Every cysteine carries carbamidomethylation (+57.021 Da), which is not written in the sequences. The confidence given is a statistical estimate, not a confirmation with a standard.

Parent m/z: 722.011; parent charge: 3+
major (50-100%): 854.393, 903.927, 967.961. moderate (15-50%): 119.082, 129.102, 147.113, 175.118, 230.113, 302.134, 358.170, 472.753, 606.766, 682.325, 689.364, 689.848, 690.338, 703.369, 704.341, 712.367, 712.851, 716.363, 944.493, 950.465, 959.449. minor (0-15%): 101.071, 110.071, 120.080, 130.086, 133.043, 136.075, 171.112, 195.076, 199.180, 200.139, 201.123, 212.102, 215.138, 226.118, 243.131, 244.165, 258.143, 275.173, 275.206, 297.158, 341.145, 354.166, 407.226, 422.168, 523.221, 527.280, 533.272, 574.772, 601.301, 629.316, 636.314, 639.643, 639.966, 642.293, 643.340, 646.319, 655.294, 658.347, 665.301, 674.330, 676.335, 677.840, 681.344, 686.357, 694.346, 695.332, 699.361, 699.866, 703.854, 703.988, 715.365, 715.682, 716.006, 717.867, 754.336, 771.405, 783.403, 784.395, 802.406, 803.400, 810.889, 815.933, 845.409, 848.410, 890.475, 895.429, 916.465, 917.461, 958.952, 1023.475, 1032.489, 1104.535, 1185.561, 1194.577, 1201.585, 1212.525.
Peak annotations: 101.07 (Q immonium); 129.10 (y1-H2O); 130.09 (y1-NH3); 133.04 (C(cam) immonium); 136.08 (Y immonium); 147.11 (y1); 212.10 (b2-H2O); 230.11 (b2); 341.15 (b3-NH3); 358.17 (b3); 422.17 (y3); 523.22 (y4); 674.33 (y10++); 716.01 (p-H2O+++); 754.34 (y11++); 810.89 (y12++); 854.39 (y13++); 895.43 (y14-NH3++); 903.93 (y14++); 958.95 (y15-H2O++); 959.45 (y15-NH3++); 967.96 (y15++); 1023.48 (y16-NH3++)
Candidate: TQQVSLCYRLTYQTCDK (confidence 0.99)
Modified residues: only the fixed ones; Theoretical neutral mass: 2163.0089 Da; Measured neutral mass: 2163.011 Da; Order taken from the database: T1-Q2, Y8-Q13, C15-D16

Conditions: Recorded for this sample: run type: standard. Which fragmentation method? HCD. Origin: chemical peptide synthesis.